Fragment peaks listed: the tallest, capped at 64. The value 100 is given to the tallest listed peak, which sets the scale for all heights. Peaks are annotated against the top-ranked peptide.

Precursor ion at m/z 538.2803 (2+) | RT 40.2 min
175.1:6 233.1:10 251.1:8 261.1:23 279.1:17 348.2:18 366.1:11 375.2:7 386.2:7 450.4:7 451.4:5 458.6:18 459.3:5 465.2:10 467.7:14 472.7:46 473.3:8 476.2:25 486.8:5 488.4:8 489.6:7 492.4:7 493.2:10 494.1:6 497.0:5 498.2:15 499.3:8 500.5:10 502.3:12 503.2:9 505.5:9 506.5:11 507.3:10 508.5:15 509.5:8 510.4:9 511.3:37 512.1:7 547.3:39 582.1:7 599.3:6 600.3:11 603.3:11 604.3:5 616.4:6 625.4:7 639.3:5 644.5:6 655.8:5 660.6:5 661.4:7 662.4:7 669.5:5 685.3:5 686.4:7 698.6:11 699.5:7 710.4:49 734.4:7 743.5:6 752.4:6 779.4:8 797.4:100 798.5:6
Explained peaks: y1 175.1, y3 375.2, y4 476.2, y5 547.3, y6 710.4, y7 797.4, y8++ 467.7, b2 279.1, b3 366.1, b5 600.3, y7-H2O 779.4, b2-H2O 261.1, b3-H2O 348.2, b4-H2O 511.3, a2 251.1, b4-H2O isotope 512.1, y7 isotope 798.5
Best hit: [Formyl]-LHSYATSIR (confidence 90%)
Modified residues: formylation on the N-terminus
Molecular formula: C47H74N14O15
Calculated monoisotopic mass: 1074.5458 Da
Share of listed intensity explained: 49%

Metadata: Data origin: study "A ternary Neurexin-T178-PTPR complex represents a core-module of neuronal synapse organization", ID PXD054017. The study's record names Mus musculus and Rattus norvegicus. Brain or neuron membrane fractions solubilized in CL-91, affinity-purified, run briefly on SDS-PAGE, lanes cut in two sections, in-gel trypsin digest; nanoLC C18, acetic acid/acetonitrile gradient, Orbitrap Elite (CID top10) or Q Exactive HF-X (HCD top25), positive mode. Recorded for this sample: material: brain membrane fraction; treatment: affinity purification with anti-GBRG2; method: Orbitrap Elite, CID top10. The digest was prepared with trypsin. Method used for fragmentation: CID. Fragment m/z values are accurate only to about 0.5.